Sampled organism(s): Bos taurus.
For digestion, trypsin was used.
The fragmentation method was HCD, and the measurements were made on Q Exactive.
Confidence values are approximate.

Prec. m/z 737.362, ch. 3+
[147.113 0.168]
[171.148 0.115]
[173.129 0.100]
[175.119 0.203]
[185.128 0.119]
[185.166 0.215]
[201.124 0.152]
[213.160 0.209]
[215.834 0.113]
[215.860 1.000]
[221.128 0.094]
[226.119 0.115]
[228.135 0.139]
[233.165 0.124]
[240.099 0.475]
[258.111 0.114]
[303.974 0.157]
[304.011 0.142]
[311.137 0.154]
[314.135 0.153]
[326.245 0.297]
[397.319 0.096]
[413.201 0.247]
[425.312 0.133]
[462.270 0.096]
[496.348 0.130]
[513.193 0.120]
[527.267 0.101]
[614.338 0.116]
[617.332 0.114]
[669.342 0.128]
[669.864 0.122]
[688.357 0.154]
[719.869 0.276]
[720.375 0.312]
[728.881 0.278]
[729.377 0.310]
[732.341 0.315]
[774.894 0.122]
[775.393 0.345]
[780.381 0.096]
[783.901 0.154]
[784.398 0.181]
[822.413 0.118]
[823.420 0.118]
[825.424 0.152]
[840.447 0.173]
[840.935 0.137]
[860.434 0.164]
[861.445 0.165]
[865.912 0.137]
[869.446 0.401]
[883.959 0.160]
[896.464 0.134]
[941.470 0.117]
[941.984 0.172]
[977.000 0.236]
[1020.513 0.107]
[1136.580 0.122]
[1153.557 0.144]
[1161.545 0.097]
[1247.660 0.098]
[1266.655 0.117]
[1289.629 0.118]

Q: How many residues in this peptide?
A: It contains 20 residues.

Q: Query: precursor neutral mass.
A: Subtract 1.00728 from the m/z and multiply the result by 3: 2209.064 Da.

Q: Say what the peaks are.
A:
mz,ion
175.119,y1 +R
617.332,y5
688.357,y6 +A
825.424,y7 +H
896.464,y8 +A
1153.557,y10 +EQ
1266.655,y11 +L
669.342,y12++ +A
719.869,y13++ +T
783.901,y14++ +Q
840.447,y15++ +L
883.959,y16++ +S
941.470,y17++ +D
977.000,y18++ +A
258.111,b2 +EQ
774.894,y14-H2O++
775.393,y14-NH3++
240.099,b2-H2O
311.137,b3-H2O
513.193,b5-H2O
720.375,y13++ isotope
784.398,y14++ isotope

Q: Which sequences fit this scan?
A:
* EQADSLQTALEQAHAALEER (99%)

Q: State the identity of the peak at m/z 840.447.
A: The ion at m/z 840.447 is y15++, corresponding to the last 15 residues (LQTALEQAHAALEER), charge 2+.

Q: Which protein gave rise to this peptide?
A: Centrosomal protein 250 (CEP250, A0AAA9S885), residues 1810 to 1829.

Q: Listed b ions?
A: b2.

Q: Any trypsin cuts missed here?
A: Zero missed sites.